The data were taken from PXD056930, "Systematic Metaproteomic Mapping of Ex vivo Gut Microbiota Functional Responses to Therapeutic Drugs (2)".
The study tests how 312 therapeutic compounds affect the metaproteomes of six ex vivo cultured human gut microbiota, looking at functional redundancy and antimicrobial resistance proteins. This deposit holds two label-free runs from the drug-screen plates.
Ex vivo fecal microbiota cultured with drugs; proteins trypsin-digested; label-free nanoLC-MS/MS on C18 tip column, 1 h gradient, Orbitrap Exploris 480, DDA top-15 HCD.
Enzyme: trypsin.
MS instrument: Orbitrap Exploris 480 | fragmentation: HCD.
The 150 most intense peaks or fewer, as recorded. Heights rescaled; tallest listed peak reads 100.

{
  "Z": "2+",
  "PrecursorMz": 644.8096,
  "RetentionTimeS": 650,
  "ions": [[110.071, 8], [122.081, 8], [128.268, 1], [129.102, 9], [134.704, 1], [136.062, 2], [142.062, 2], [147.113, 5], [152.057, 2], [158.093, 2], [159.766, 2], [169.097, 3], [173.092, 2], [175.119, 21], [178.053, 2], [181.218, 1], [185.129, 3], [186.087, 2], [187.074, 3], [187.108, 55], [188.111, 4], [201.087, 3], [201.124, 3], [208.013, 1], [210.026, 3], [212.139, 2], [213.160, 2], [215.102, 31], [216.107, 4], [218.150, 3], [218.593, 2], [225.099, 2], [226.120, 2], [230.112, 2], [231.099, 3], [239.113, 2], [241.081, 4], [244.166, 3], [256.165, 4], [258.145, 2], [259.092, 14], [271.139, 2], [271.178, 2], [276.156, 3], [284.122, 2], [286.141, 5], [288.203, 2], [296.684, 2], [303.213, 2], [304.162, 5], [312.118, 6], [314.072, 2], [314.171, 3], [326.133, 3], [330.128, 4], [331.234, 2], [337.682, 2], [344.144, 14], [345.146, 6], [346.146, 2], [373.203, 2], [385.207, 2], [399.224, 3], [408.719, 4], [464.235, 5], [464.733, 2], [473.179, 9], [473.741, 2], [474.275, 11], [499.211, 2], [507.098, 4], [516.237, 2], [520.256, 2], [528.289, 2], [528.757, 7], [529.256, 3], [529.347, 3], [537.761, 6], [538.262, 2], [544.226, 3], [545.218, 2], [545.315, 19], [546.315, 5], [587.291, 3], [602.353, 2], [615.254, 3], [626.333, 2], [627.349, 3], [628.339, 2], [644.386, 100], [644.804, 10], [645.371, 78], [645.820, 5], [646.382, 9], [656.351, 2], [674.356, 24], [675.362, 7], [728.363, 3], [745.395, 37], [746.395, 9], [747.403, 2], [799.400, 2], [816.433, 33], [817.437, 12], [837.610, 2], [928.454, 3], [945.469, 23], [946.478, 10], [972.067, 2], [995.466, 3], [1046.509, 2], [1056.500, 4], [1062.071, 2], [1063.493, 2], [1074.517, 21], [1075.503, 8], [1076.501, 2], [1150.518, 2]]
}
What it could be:
1) DVEEAAEAGNKR (0.99)
Chemical formula: C51H85N17O22; Error: -0.7 ppm; Explained intensity: 54%; Order not fixed by the main ion series: G9-N10
Peak annotations: y1 = 175.119, y2 = 303.213, y4 = 474.275, y5 = 545.315, y6 = 674.356, y6 2+ = 337.682, y7 = 745.395, y7 2+ = 373.203, y8 = 816.433, y8 2+ = 408.719, y9 = 945.469, y10 = 1074.517, y10 2+ = 537.761, y11 2+ = 587.291, b2 = 215.102, b3 = 344.144, b5 = 544.226, b6 = 615.254, y1-NH3 = 158.093, y5-NH3 = 528.289, y6-H2O = 656.351, y7-NH3 = 728.363, y8-NH3 = 799.400, y9-NH3 = 928.454, y9-H2O 2+ = 464.235, y10-H2O = 1056.500, y10-H2O 2+ = 528.757, b3-H2O = 326.133, a2 = 187.108, internal-EA-CO = 173.092, internal-EA = 201.087, internal-EE-CO = 231.099, internal-EE-H2O = 241.081, internal-EE = 259.092, internal-EEA-H2O = 312.118, internal-EEA = 330.128, a2 isotope = 188.111, b2 isotope = 216.107, b3 isotope = 345.146, b3 2nd isotope = 346.146, y9-H2O 2+ isotope = 464.733, y10-H2O 2+ isotope = 529.256, y10 2+ isotope = 538.262, y5 isotope = 546.315, y6 isotope = 675.362, y7 isotope = 746.395, y7 2nd isotope = 747.403, y8 isotope = 817.437, y9 isotope = 946.478